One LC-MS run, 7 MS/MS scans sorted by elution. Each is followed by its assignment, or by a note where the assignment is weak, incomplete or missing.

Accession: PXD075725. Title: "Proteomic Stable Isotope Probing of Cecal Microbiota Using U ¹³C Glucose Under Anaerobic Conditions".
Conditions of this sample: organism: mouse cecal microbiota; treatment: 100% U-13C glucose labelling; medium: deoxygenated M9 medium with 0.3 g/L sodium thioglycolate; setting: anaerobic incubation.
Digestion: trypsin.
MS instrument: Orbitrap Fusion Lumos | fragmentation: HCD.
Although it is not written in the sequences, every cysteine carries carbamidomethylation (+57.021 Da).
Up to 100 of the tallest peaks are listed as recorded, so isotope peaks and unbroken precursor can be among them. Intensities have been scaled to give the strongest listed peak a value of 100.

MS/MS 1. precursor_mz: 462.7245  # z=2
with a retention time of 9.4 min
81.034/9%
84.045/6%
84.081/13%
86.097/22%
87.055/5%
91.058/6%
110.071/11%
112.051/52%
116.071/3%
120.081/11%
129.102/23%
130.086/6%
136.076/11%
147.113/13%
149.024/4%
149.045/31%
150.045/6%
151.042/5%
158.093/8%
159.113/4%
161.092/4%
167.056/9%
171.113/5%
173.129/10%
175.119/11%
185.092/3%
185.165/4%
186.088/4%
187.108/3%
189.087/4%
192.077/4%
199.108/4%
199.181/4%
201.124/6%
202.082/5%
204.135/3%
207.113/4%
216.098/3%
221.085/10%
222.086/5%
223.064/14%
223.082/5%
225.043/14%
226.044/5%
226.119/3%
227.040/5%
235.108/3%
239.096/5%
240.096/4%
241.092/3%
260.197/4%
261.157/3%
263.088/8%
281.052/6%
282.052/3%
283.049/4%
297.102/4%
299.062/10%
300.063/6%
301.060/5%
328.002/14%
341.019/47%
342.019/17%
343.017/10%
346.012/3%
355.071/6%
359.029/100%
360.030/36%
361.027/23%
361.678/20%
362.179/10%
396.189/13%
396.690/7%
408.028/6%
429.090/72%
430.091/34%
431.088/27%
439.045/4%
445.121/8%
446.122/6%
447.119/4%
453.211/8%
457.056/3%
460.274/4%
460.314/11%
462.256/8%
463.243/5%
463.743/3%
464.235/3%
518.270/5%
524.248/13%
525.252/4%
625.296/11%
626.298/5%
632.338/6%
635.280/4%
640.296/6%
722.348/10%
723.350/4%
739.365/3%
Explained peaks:
129.102 y1-18
84.081 imm. K-17
147.113 y1
136.076 imm. Y
158.093 a2
640.296 y5
84.045 imm. E-18
130.086 y1-17
87.055 a1
186.088 b2
261.157 y2
739.365 y6
Plausible peptides:
1) NAVSEYNK [low]
Likely also present: GGSPTAYDR/2 at m/z 462.21, with y1 175.119, b3 202.082, y3 453.211, y4 524.248, y5 625.296, y6 722.348

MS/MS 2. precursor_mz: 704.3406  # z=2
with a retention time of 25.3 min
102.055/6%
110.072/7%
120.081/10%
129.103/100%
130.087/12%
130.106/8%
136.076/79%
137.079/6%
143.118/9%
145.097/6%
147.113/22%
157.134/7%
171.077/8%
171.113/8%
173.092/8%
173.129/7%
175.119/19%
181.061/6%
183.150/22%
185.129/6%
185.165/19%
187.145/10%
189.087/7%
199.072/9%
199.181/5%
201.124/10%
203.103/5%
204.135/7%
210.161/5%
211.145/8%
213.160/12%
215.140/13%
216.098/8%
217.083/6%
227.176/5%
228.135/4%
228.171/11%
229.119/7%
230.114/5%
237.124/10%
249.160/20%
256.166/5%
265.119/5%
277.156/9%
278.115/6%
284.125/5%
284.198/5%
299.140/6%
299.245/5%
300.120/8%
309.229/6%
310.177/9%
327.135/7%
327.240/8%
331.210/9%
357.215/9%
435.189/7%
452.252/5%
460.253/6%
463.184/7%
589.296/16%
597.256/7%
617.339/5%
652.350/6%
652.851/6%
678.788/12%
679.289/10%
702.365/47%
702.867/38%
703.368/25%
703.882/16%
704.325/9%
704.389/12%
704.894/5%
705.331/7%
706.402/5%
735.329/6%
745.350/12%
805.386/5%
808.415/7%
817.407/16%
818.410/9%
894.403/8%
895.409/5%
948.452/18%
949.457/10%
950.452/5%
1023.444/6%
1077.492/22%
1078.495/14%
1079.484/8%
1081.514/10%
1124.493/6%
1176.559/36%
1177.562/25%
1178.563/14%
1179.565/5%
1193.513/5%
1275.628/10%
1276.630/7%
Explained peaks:
129.103 y1-18
147.113 y1
130.087 y1-17
143.118 a2
171.113 b2
130.106 y1-18 13C
894.403 y8
204.135 y2
1124.493 y10
102.055 imm. E
1023.444 y9
895.409 y8 13C
284.198 b3
Plausible peptides:
1) IGLTENSSECLGK [fairly high]
Molecular formula: C57H98N16O23S
Calculated mass: 1406.6711 Da
Residues whose order the peaks leave open: I1-G2, N6-L11

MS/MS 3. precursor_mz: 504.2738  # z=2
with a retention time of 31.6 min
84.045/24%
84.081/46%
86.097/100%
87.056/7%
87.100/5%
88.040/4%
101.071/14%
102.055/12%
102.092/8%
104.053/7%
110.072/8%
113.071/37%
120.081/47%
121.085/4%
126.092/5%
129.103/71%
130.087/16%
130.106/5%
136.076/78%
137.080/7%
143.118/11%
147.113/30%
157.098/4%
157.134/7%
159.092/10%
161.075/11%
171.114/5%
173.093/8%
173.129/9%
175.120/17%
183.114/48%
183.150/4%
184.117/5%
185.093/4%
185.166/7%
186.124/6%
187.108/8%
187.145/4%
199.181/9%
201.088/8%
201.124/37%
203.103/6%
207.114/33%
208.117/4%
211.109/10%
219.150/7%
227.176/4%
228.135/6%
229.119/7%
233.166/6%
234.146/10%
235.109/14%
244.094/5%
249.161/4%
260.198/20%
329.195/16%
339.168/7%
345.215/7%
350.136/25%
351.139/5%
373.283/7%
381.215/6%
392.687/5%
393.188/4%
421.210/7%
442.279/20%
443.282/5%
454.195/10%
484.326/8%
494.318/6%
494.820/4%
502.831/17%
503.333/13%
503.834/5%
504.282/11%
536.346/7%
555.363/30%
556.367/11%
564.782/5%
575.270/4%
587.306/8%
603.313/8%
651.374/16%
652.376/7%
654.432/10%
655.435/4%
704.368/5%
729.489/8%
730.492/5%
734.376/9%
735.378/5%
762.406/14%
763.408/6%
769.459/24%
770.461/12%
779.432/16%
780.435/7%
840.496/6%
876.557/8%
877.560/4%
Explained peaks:
86.097 imm. L/I
136.076 imm. Y
129.103 y1-18
84.081 imm. K-17
201.124 a2
147.113 y1
84.045 imm. E-18
260.198 y2
651.374 y5
130.087 y1-17
779.432 y6
762.406 y6-17
101.071 imm. Q
102.055 a1
211.109 b2-18
454.195 b4-18
137.080 imm. Y 13C
536.346 y4
339.168 b3-18
373.283 y3
652.376 y5 13C
780.435 y6 13C
229.119 b2
381.215 y6-18^2
763.408 y6-17 13C
87.100 imm. L/I 13C
130.106 y1-18 13C
88.040 imm. D
Plausible peptides:
1) EVQDYILK [fairly high]
Molecular formula: C46H74N10O15
Calculated mass: 1006.5335 Da
Residues whose order the peaks leave open: E1-V2

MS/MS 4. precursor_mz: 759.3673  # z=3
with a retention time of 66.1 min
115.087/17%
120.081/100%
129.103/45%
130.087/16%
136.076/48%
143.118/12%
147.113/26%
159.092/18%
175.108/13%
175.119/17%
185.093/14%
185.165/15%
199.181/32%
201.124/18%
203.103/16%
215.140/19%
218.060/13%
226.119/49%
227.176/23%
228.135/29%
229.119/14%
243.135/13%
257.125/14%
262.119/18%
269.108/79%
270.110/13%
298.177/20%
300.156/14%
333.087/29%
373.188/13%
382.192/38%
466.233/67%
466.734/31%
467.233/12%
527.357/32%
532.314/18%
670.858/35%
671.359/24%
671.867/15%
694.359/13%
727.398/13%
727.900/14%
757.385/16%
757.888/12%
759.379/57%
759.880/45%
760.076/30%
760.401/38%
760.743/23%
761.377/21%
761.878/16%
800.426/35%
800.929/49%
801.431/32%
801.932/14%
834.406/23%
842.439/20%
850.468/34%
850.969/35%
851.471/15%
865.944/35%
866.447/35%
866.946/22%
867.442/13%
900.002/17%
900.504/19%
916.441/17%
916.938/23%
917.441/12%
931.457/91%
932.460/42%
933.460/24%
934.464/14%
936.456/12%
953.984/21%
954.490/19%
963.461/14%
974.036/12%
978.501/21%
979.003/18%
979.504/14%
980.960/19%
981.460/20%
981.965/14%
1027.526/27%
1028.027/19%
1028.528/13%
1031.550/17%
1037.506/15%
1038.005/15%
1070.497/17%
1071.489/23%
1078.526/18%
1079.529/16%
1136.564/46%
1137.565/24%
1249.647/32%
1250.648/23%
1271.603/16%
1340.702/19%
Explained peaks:
120.081 imm. F
136.076 imm. Y
129.103 y1-18
147.113 y1
916.938 y15^2 13C
981.460 y16^2 13C
298.177 b3-18
980.960 y16^2
159.092 imm. W
201.124 y2-17
1070.497 y8
916.441 y15^2
203.103 b2
130.087 y1-17
1037.506 y17^2
1038.005 y17^2 13C
981.965 y16^2 13C2
185.093 b2-18
175.108 a2
917.441 y15^2 13C2
Plausible peptides:
1) TTIEGLSDKFNPEYWNYAK [fairly high]
Molecular formula: C105H150N24O33
Calculated mass: 2275.0797 Da
Residues whose order the peaks leave open: G5-N11, P12-A18

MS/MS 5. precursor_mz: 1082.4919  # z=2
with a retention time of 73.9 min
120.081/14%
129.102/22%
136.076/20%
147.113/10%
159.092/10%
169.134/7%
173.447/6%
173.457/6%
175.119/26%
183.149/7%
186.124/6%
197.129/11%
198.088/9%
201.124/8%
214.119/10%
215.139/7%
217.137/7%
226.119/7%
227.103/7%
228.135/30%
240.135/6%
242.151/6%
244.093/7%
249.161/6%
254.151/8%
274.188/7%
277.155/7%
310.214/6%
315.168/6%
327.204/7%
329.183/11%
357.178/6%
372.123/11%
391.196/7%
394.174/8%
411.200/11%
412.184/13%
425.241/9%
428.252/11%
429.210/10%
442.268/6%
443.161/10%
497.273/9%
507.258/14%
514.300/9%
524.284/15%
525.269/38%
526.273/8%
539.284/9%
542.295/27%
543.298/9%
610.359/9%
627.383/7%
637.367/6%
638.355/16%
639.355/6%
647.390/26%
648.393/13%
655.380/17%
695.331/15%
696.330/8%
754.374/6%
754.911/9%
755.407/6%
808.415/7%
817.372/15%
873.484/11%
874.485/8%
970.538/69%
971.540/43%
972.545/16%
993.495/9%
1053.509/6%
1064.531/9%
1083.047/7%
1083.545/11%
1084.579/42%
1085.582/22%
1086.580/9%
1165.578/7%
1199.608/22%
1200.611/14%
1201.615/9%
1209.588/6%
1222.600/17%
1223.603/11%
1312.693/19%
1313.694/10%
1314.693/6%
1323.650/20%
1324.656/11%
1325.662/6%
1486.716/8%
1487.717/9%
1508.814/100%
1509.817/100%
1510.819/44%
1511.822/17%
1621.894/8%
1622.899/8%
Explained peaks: none
Plausible peptides: unidentified
Several fragments fit a peptide of similar m/z: INVGSALPVLDNPPEPYIVR/2 at m/z 1082.09, with y1 175.119, b2 228.135, y2 274.188, b3 327.204, b6 542.295, y5 647.390, b7 655.380, y7 873.484, y8 970.538, y9 1084.579, y10 1199.608, y11 1312.693, y13 1508.814, y14 1621.894

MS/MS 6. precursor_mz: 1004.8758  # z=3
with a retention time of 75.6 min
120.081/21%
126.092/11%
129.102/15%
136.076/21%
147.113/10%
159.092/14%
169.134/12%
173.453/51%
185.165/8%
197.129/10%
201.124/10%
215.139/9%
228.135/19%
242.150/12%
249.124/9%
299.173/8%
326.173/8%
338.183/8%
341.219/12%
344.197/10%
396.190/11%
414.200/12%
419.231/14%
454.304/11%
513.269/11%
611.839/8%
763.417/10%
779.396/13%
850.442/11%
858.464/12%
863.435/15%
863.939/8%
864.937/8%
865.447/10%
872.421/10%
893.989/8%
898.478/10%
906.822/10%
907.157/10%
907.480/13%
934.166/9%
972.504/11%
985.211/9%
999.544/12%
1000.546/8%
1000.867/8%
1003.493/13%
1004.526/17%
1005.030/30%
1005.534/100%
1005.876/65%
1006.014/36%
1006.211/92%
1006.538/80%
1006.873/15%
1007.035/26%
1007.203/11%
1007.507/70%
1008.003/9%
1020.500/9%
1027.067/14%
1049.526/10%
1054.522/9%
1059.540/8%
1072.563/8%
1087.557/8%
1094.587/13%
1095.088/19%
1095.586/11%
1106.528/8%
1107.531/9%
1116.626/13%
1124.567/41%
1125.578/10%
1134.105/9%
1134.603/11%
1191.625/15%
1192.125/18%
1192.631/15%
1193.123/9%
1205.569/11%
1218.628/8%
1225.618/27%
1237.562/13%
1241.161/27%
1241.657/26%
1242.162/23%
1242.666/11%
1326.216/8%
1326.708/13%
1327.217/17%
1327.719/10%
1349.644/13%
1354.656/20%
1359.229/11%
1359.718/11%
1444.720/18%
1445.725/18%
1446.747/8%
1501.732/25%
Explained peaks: none
Plausible peptides: no reliable match

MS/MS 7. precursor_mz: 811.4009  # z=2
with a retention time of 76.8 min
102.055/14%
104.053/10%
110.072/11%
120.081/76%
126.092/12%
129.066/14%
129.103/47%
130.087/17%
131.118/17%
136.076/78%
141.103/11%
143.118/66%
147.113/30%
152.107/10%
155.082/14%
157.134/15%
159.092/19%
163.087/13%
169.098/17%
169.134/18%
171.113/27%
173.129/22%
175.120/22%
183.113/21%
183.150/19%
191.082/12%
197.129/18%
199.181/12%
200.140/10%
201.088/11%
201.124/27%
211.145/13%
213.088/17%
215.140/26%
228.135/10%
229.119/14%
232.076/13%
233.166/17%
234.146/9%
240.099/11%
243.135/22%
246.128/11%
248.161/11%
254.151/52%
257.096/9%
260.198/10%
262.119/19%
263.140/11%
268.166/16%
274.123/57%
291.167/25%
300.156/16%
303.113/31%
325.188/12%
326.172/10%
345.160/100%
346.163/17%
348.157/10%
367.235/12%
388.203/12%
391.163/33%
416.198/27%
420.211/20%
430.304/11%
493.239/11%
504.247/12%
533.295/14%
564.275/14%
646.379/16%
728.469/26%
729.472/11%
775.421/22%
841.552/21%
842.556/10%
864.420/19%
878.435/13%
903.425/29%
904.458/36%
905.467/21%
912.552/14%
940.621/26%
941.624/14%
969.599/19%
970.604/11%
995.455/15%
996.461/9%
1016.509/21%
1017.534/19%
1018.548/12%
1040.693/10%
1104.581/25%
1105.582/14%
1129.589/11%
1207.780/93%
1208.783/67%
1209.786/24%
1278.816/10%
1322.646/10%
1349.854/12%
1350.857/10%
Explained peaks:
129.103 y1-18
147.113 y1
201.124 a2
775.421 y7
420.211 y4
130.087 y1-17
300.156 b3
646.379 y6
229.119 b2
102.055 imm. E
533.295 y5
104.053 imm. M
1322.646 y12
Plausible peptides:
1) LDADISMTELISEGK [medium]